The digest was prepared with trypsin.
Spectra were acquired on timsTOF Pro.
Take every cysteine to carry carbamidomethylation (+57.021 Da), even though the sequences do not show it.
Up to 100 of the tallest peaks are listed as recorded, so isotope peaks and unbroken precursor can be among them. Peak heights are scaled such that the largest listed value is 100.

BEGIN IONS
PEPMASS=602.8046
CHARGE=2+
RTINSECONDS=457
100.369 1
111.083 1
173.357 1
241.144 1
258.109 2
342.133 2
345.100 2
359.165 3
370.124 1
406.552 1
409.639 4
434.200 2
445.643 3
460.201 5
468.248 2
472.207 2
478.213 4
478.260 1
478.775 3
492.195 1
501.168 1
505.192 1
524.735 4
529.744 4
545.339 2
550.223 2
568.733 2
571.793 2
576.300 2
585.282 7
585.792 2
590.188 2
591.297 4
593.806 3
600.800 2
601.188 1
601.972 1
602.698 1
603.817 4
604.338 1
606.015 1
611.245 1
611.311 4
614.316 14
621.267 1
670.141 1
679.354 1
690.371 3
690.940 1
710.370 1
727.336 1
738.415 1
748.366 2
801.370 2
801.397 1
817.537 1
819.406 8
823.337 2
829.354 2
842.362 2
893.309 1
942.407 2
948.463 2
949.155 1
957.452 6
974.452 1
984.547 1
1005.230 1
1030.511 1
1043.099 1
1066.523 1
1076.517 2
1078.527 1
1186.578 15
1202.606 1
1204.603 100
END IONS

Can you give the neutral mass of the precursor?
Using (m/z − 1.00728) × 2, the mass is 1203.595 Da.

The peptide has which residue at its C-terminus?
That is lysine (K).

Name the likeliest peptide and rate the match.
KQEEVLDDTK
Confidence: confident
Also possible: -

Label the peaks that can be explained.
478.213 -> y4, 591.297 -> y5, 690.371 -> y6, 819.406 -> y7, 948.463 -> y8, 1076.517 -> y9, 614.316 -> b5, 957.452 -> b8, 529.744 -> b9++, 460.201 -> y4-H2O, 801.397 -> y7-H2O, 710.370 -> b6-NH3, 593.806 -> precursor-H2O++, 1204.603 -> precursor

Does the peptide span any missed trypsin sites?
No cut occurred after K1, so the count is 1.

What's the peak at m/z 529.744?
The annotation at m/z 529.744 is b9++, which stands for the first 9 residues (KQEEVLDDT), charge 2+.

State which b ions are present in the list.
b5, b8 and b9.